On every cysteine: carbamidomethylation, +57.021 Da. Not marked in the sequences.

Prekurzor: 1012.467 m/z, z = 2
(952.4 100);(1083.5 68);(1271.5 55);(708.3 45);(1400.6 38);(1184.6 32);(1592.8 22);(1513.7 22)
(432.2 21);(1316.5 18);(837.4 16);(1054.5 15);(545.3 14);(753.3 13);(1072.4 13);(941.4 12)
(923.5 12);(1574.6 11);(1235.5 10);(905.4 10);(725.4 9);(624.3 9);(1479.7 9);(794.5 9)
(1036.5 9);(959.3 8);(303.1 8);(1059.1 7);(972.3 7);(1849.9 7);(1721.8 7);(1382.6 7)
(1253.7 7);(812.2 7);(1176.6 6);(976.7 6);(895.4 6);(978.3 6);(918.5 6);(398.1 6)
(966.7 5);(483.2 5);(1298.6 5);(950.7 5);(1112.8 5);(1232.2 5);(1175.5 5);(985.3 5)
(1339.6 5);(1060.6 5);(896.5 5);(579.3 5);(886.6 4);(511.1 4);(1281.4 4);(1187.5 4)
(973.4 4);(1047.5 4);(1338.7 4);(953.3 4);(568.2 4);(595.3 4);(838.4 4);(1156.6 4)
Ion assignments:
  303.1 y2
  432.2 y3
  545.3 y4
  708.3 y5
  837.4 y6
  952.4 y7
  1083.5 y8
  1184.6 y9
  1271.5 y10
  1400.6 y11
  1513.7 y12
  895.4 y14++
  398.1 b3
  511.1 b4
  624.3 b5
  753.3 b6
  941.4 b8
  1072.4 b9
  1187.5 b10
  1316.5 b11
  1479.7 b12
  1592.8 b13
  1721.8 b14
  1849.9 b15
  1253.7 y10-H2O
  1382.6 y11-H2O
  923.5 b8-H2O
  1054.5 b9-H2O
  1298.6 b11-H2O
  1574.6 b13-H2O
  483.2 a4
  725.4 a6
  838.4 y6 13C
  953.3 y7 13C
Plausible peptides:
* YAYLLESTMN(deam)EYIEQR, probability 0.99
Modifications: deamidation on N10
Molecular formula: C90H134N20O31S
Calculated monoisotopic mass: 2022.9245 Da
Share of listed intensity explained: 78%
Cleavages seen: 14 of 15
Neutral mass: 2022.919 Da
Order not fixed by the main ion series: Y1-A2

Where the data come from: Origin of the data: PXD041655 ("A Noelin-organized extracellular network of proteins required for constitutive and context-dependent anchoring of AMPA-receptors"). Species listed for the study: Mus musculus and Rattus norvegicus. Sample details: method: Orbitrap Elite, nanoLC-MS/MS, CID top-10, positive; genotype: wild type; treatment: affinity purification with anti-GluA1-4 antibody mix. The peptides come from proteins digested with trypsin. Tandem mass spectra were obtained by CID. Fragment m/z values are accurate only to about 0.5.